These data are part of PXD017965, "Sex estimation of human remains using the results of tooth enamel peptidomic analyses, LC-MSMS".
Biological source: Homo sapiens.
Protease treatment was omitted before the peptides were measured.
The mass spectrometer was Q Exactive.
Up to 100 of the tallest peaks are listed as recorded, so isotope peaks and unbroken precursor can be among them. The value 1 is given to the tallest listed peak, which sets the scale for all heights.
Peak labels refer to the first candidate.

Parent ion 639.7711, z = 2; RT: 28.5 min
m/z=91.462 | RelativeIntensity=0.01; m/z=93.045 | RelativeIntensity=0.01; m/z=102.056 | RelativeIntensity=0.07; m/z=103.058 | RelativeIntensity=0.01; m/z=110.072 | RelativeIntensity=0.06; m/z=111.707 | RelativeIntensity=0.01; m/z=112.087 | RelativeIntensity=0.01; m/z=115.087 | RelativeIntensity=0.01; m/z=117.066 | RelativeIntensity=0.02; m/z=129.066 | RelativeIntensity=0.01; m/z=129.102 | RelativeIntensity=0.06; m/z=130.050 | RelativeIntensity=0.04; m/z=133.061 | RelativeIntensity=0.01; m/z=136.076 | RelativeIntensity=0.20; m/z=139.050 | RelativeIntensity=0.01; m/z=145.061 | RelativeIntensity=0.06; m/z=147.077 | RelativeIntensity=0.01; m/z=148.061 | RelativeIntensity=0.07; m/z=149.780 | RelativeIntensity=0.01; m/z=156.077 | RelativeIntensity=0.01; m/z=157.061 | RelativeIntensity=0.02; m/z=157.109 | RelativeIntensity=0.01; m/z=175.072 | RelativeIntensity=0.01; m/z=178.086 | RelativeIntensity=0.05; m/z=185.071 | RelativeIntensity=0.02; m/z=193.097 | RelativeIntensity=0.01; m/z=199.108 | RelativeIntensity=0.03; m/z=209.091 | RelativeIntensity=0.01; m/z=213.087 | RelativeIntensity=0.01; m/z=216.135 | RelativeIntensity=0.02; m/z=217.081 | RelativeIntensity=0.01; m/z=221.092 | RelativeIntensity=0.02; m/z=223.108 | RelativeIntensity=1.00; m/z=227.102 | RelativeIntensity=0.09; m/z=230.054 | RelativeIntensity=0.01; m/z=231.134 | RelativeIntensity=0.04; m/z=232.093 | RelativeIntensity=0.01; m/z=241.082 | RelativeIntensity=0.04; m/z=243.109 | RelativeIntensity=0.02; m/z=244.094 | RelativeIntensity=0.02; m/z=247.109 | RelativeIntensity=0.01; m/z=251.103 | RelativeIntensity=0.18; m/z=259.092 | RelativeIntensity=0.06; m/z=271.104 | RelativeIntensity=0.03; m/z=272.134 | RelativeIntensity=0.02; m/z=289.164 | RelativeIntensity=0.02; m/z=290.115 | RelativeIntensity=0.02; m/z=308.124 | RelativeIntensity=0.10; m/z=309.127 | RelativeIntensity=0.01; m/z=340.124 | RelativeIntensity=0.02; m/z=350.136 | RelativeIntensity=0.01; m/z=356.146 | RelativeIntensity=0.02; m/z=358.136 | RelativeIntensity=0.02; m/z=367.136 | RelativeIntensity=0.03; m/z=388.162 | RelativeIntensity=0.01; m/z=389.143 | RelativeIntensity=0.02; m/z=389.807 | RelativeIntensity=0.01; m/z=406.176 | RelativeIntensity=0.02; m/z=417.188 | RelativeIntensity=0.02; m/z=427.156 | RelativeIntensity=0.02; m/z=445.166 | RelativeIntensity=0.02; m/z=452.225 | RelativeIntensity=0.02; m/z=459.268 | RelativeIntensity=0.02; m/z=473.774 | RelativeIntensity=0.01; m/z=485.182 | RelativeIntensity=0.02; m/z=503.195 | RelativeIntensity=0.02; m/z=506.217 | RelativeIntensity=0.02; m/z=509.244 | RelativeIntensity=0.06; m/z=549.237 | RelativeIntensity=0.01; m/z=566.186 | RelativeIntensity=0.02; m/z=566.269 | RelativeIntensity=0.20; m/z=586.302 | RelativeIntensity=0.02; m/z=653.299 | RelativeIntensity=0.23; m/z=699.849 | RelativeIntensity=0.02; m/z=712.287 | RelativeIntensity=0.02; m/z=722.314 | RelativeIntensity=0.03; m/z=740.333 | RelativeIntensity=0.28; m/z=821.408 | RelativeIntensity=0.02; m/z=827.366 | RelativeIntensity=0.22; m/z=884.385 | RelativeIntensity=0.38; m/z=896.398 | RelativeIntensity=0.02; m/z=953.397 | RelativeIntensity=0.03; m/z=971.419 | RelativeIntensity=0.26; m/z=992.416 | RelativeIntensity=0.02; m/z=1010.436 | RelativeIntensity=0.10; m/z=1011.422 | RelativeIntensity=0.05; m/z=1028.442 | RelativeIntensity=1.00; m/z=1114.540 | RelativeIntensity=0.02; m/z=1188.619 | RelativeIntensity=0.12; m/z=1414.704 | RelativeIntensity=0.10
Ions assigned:
133.061: y2
289.164: y3
452.225: y4
509.244: y5
566.269: y6
653.299: y7
740.333: y8
827.366: y9
884.385: y10
971.419: y11
1028.442: y12
251.103: b2
308.124: b3
272.134: y3-NH3
549.237: y6-NH3
1010.436: y12-H2O
1011.422: y12-NH3
290.115: b3-H2O
223.108: a2
117.066: internal-GS-CO
145.061: internal-GS
147.077: internal-SS-CO
157.061: internal-SS-H2O
175.072: internal-SS
193.097: internal-YG-CO
221.092: internal-YG
232.093: internal-SGS
112.087: immonium R-NH3
136.076: immonium Y
309.127: b3 M+1
ID: SYGSGSSSGGYRGG, 99%
Theoretical neutral mass: 1277.5273 Da
Precursor mass error: +0.3 ppm
Matched intensity: 74%
Bonds covered: 11 of 13
Protein match: Keratin, type II cytoskeletal 1 (KRT1, P04264)
Residues: 577-590
Neutral mass: 1277.528 Da